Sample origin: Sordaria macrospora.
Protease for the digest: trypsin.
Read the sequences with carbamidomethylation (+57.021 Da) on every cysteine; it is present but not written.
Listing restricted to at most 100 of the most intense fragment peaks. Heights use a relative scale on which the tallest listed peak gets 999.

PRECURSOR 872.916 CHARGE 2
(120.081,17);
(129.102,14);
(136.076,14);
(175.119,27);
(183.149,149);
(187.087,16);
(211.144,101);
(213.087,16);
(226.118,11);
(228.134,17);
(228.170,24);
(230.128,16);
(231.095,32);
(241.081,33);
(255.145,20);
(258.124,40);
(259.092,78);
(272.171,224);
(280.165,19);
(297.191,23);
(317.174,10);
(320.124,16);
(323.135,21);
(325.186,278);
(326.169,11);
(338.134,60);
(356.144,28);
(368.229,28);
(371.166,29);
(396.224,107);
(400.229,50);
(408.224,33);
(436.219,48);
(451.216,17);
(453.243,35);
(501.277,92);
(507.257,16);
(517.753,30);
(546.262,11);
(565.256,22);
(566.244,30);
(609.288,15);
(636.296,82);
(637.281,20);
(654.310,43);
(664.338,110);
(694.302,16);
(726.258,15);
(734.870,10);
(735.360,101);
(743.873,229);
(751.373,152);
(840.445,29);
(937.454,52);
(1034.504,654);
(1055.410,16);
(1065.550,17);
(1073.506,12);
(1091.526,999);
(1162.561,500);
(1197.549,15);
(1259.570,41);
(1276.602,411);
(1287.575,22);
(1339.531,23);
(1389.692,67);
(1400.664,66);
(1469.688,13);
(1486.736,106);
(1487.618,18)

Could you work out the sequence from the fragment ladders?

With m/z 872.916 and charge 2+, the precursor has a neutral mass of 1743.817 Da.

y-ion series, C-terminus onward, starting at 19.018 (water plus a proton):
y1 175.119: +156.101 = R
y2 272.171: +97.052 = P
y3 400.229: +128.058 = Q
y4 501.277: +101.048 = T
y5 664.338: +163.061 = Y
y6 751.373: +87.035 = S
y7 937.454: +186.081 = W
y8 1034.504: +97.050 = P
y9 1091.526: +57.022 = G
y10 1162.561: +71.035 = A
y11 1276.602: +114.041 = N
y12 1389.692: +113.090 = L/I
y13 1486.736: +97.044 = P
Subtracting the last y ion from MH+: 258.09 = tentatively E + E

b ladder (N-terminus first), start = proton (1.007):
b2 259.092: +258.085 = tentatively E + E
b3 356.144: +97.052 = P
b(n) 654.310: +298.166 = a gap, not read here

These singly charged ions give only part of the sequence: {258.085}PLNAGPWSYTQPR. I and L are not distinguished.

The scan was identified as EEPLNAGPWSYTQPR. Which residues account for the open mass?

Gap 258.085 -> EE (258.085)
Whole peptide: calculated 1743.822 Da, measured 1743.817.

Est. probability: 99%
Ions assigned: y1 (175.119), y2 (272.171), y3 (400.229), y4 (501.277), y5 (664.338), y6 (751.373), y7 (937.454), y8 (1034.504), y8 2+ (517.753), y9 (1091.526), y9 2+ (546.262), y10 (1162.561), y11 (1276.602), y12 (1389.692), y13 (1486.736), y13 2+ (743.873), b2 (259.092), b3 (356.144), b6 (654.310), y2-NH3 (255.145), y9-H2O (1073.506), y11-NH3 (1259.570), y13-H2O 2+ (734.870), y13-NH3 2+ (735.360), b2-H2O (241.081), b3-H2O (338.134), b4-H2O (451.216), b5-H2O (565.256), b5-NH3 (566.244), b6-H2O (636.296), b6-NH3 (637.281), b7-NH3 (694.302), a2 (231.095), internal PL-CO (183.149), internal PL (211.144), internal QP (226.118), internal LN (228.134), internal PLN (325.186), internal PLNA (396.224), internal PLNAG (453.243), imm Y (136.076)